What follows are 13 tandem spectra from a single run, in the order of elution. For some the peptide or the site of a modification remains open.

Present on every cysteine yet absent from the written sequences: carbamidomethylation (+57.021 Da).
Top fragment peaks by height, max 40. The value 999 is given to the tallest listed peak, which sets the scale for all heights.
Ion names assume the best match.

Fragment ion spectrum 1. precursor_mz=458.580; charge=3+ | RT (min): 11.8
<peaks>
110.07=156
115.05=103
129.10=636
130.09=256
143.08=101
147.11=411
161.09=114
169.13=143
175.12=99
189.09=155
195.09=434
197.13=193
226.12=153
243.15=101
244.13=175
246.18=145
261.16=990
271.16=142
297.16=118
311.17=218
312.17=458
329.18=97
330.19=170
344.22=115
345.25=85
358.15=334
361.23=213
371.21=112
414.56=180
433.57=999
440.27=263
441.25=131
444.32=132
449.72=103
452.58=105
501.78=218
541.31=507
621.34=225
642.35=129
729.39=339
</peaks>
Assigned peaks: 129.10 (y1-H2O) | 130.09 (y1-NH3) | 147.11 (y1) | 246.18 (y2) | 344.22 (y6²⁺) | 345.25 (y3) | 444.32 (y4) | 452.58 (parent-H2O³⁺) | 501.78 (y9²⁺)
Assignment: EK(gg)GEEDKVVVK (confidence 0.80); else EKGEEDK(gg)VVVK (confidence 0.20)
The fragments leave the site open.

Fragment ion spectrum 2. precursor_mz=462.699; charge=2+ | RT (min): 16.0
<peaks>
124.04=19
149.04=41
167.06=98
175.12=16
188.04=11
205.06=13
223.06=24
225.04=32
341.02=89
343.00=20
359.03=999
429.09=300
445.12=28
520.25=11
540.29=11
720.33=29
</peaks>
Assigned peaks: 175.12 (y1) | 205.06 (b2) | 520.25 (y4) | 720.33 (y6)
Assignment: GM(ox)AEVMDR (confidence 0.90)
Theoretical neutral mass: 923.3841 Da; Order taken from the database: G1-M2, A3-E4, V5-D7

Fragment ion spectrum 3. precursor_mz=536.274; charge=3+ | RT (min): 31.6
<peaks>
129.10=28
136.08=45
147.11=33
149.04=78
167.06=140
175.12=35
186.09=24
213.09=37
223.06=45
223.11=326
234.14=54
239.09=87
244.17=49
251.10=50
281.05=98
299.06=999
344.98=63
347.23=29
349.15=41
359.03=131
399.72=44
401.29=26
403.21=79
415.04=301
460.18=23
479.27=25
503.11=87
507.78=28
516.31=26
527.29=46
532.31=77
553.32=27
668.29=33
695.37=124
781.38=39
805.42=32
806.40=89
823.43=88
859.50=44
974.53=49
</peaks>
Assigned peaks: 129.10 (y1-H2O) | 147.11 (y1) | 234.14 (y2) | 668.29 (y6) | 781.38 (y7)
Assignment: GRPCK(gg)IIDMSTSK (confidence 0.90)
Theoretical neutral mass: 1605.7967 Da; Order taken from the database: G1-I6, D8-T11
Probable second peptide in the scan: SYQYGQISK (2+, m/z 537.27): 251.10 (b2) | 347.23 (y3) | 532.31 (y5) | 695.37 (y6) | 823.43 (y7)

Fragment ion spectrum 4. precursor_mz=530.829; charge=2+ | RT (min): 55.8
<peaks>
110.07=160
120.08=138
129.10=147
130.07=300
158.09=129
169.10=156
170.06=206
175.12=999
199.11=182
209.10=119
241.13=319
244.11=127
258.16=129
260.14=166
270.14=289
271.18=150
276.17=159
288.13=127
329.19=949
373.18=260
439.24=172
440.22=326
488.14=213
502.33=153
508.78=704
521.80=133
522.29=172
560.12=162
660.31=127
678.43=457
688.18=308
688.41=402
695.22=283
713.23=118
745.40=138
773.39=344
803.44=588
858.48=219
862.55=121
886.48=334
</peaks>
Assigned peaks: 110.07 (immonium H) | 129.10 (y1-H2O) | 199.11 (b2) | 270.14 (b3) | 678.43 (y6) | 862.55 (y8)
Assignment: TPALPLAHIK (confidence 0.90)
Theoretical neutral mass: 1059.6441 Da; Order taken from the database: T1-P2, P5-K10
Probable second peptide in the scan: TRDWTLLR (2+, m/z 530.80): 175.12 (y1) | 258.16 (b2) | 373.18 (b3) | 502.33 (y4) | 660.31 (b5) | 688.41 (y5) | 773.39 (b6) | 803.44 (y6) | 886.48 (b7)

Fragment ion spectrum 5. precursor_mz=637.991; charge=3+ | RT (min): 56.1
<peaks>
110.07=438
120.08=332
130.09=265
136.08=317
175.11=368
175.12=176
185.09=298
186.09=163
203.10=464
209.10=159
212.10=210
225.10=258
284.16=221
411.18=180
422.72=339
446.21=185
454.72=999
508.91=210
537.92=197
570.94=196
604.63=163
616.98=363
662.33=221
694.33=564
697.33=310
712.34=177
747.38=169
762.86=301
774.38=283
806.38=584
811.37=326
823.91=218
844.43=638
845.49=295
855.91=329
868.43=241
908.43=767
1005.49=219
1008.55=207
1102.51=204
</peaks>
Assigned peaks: 120.08 (immonium F) | 136.08 (immonium Y) | 747.38 (y13-H2O²⁺) | 845.49 (y7) | 1008.55 (y8)
Assignment: QSGQVEGFAYSKANLAK(gg) (confidence 0.55)
Probable second peptide in the scan: TTVSHWVGHPNFEM(ox)VR (3+, m/z 638.31): 175.12 (y1) | 203.10 (b2) | 697.33 (y5) | 712.34 (b6) | 811.37 (y6) | 868.43 (b8) | 908.43 (y7) | 1005.49 (b9) | 1102.51 (y9)

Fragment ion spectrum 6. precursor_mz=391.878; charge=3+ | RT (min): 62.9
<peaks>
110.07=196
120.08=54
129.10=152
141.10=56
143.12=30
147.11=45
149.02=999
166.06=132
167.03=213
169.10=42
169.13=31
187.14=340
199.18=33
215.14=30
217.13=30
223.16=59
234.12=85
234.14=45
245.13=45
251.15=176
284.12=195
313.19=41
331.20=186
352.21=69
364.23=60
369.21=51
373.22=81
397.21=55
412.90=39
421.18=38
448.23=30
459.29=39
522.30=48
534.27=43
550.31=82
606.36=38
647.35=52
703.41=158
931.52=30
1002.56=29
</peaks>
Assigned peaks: 110.07 (immonium H) | 120.08 (immonium F) | 522.30 (y4)
Assignment: NMGVHITFVR (confidence 0.60); else SNNLTANKPSK (confidence 0.20)
More than one peptide fits the precursor and some of the fragments.

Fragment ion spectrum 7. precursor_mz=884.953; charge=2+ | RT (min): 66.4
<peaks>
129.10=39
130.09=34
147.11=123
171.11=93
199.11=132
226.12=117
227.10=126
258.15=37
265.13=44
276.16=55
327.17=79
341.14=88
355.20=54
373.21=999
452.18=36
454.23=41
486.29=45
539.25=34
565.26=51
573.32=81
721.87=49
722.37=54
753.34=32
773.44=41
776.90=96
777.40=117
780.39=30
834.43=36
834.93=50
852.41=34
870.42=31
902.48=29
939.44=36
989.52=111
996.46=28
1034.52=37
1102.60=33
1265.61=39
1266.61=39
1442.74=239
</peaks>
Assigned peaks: 129.10 (y1-H2O) | 130.09 (y1-NH3) | 147.11 (y1) | 171.11 (a2) | 199.11 (b2) | 226.12 (int PQ) | 227.10 (int PE) | 258.15 (y2-H2O) | 276.16 (y2) | 327.17 (b3) | 341.14 (int QPD) | 355.20 (y3-H2O) | 373.21 (y3) | 454.23 (int PDQL) | 486.29 (y4) | 539.25 (b5) | 573.32 (y5) | 721.87 (y13²⁺) | 722.37 (y13²⁺ M+1) | 773.44 (y7) | 776.90 (y14-H2O²⁺) | 777.40 (y14-H2O²⁺ M+1) | 780.39 (b7) | 834.43 (y15²⁺) | 834.93 (y15²⁺ M+1) | 902.48 (y8) | 989.52 (y9) | 996.46 (b9) | 1102.60 (y10) | 1265.61 (b12-H2O) | 1266.61 (b12-H2O M+1) | 1442.74 (y13)
Assignment: TPQPDQLSETVSIPEK (confidence 0.99)
Theoretical neutral mass: 1767.8891 Da; Order taken from the database: P4-D5, T10-V11

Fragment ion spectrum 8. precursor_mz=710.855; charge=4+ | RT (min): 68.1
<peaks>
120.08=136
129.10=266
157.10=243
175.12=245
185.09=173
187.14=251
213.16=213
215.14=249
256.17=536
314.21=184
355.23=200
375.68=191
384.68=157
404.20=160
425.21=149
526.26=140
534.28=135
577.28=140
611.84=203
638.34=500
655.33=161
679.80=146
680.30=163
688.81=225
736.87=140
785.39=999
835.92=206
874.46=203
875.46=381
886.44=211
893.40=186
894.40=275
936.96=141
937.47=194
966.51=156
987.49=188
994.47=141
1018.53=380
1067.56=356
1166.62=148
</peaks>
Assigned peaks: 120.08 (immonium F) | 175.12 (y1) | 375.68 (b8-H2O²⁺) | 384.68 (b8²⁺) | 425.21 (b9-H2O²⁺) | 526.26 (b11-H2O²⁺) | 577.28 (b12-NH3²⁺) | 655.33 (y12²⁺) | 736.87 (y13²⁺) | 785.39 (y14²⁺) | 835.92 (y15²⁺) | 886.44 (y16²⁺) | 936.96 (y17²⁺) | 937.47 (y17²⁺ M+1) | 987.49 (y18²⁺) | 1018.53 (y9)
Assignment: KDATHAGSVTTTTPYGPHPADFLSNVR (confidence 0.90)
Theoretical neutral mass: 2839.3889 Da; Order taken from the database: K1-S8, G16-H18, P19-V26

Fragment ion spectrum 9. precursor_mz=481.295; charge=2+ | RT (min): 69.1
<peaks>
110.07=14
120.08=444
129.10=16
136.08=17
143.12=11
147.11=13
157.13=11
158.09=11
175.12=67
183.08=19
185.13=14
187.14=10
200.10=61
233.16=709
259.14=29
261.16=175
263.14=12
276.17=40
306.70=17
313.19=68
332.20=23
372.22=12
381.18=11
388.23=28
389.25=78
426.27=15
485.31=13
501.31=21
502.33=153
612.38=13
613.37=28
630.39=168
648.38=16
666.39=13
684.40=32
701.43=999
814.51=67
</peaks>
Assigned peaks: 120.08 (immonium F) | 157.13 (int IA-CO) | 158.09 (y1-NH3) | 175.12 (y1) | 185.13 (int IA) | 200.10 (int AQ) | 233.16 (a2) | 259.14 (y2-NH3) | 261.16 (b2) | 276.17 (y2) | 306.70 (y5-H2O²⁺) | 313.19 (int IAQ) | 332.20 (b3) | 372.22 (y3-NH3) | 389.25 (y3) | 426.27 (int IAQL) | 485.31 (y4-NH3) | 502.33 (y4) | 612.38 (y5-H2O) | 613.37 (y5-NH3) | 630.39 (y5) | 684.40 (y6-NH3) | 701.43 (y6) | 814.51 (y7)
Assignment: FIAQLITR (confidence 0.99)
Theoretical neutral mass: 960.5757 Da; Order taken from the database: none

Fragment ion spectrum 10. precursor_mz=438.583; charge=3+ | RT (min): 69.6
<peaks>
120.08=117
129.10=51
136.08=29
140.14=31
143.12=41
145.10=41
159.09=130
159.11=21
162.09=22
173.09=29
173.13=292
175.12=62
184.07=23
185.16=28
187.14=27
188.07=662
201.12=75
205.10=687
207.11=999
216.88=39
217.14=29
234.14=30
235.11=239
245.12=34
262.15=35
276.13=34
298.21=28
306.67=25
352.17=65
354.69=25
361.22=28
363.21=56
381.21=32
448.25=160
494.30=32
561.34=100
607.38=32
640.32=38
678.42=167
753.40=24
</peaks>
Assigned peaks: 120.08 (immonium F) | 143.12 (a2) | 175.12 (y1) | 245.12 (y2-NH3) | 262.15 (y2) | 361.22 (y3) | 448.25 (y4) | 561.34 (y5) | 640.32 (b6) | 753.40 (b7)
Assignment: GLGHQFLLSVSR (confidence 0.90)
Theoretical neutral mass: 1312.7252 Da; Order taken from the database: G1-F6

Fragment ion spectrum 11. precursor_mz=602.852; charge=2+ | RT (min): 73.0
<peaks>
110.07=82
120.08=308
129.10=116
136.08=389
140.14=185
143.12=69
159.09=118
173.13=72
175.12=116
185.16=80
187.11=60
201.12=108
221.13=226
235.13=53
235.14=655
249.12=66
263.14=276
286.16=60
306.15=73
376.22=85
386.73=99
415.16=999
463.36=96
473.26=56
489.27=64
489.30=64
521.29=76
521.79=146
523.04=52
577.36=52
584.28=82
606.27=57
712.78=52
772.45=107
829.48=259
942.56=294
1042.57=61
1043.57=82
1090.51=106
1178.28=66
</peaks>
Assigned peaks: 129.10 (y1-H2O) | 136.08 (immonium Y) | 235.14 (a2) | 263.14 (b2) | 376.22 (b3) | 386.73 (y8²⁺) | 489.30 (y5) | 772.45 (y8) | 829.48 (b8) | 942.56 (y10)
Assignment: YVLGPSVLAGTK (confidence 0.90)
Theoretical neutral mass: 1203.6863 Da; Order taken from the database: Y1-V2, P5-V7, A9-K12

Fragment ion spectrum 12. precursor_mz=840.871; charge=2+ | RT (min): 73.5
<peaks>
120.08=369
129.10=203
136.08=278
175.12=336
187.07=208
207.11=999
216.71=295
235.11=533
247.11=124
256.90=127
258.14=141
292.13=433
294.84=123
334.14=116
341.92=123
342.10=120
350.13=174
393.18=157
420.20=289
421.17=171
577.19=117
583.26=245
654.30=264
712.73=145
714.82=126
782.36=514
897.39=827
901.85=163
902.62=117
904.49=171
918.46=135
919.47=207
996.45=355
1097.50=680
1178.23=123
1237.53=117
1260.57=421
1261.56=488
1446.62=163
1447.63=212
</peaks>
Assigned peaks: 120.08 (immonium F) | 136.08 (immonium Y) | 175.12 (y1) | 187.07 (int GE) | 207.11 (a2) | 235.11 (b2) | 292.13 (b3) | 334.14 (int FGE) | 350.13 (int GEY) | 393.18 (a4) | 420.20 (y4) | 421.17 (b4) | 583.26 (y5) | 654.30 (y6) | 782.36 (y7) | 897.39 (y8) | 996.45 (y9) | 1097.50 (y10) | 1260.57 (y11) | 1261.56 (y11 M+1) | 1446.62 (y13) | 1447.63 (y13 M+1)
Assignment: SFGEYTVDQAYGGMR (confidence 0.99)
Theoretical neutral mass: 1679.7250 Da; Order taken from the database: S1-F2, G12-M14

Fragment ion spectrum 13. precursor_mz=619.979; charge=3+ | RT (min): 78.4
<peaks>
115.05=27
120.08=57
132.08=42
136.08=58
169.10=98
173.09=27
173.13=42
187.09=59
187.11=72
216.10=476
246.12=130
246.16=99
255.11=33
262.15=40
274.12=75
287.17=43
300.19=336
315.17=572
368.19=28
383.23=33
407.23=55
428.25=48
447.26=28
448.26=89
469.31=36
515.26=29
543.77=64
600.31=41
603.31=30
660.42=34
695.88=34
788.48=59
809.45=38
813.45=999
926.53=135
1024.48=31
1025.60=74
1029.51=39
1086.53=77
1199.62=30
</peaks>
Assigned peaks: 120.08 (immonium F) | 246.12 (a2) | 262.15 (y2) | 274.12 (b2) | 515.26 (y9²⁺) | 543.77 (y10²⁺) | 600.31 (y11²⁺) | 1029.51 (y9) | 1086.53 (y10) | 1199.62 (y11)
Assignment: SWNGTIIGPGHTVFESR (confidence 0.90)
Theoretical neutral mass: 1856.9169 Da; Order taken from the database: S1-W2, N3-I6, P9-E15, S16-R17
Probable second peptide in the scan: TNVIPIIEDAR (2+, m/z 620.85): 216.10 (b2) | 246.16 (y2) | 315.17 (b3) | 428.25 (b4) | 603.31 (y5) | 813.45 (y7) | 926.53 (y8) | 1025.60 (y9)

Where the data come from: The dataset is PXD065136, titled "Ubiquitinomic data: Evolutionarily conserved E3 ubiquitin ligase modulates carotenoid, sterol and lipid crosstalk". Sample species: Phaffia rhodozyma. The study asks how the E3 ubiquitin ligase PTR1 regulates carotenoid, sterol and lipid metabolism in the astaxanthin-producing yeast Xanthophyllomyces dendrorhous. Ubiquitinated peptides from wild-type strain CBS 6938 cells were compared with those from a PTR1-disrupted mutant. Recorded for this sample: strain: CBS 6938; material: cells; time: 12 h culture; extract: K-ε-GG ubiquitin remnant peptide enrichment. Peptides were produced with trypsin as the protease. The peptide ions were fragmented by HCD; the mass spectrometer was Q Exactive HF-X.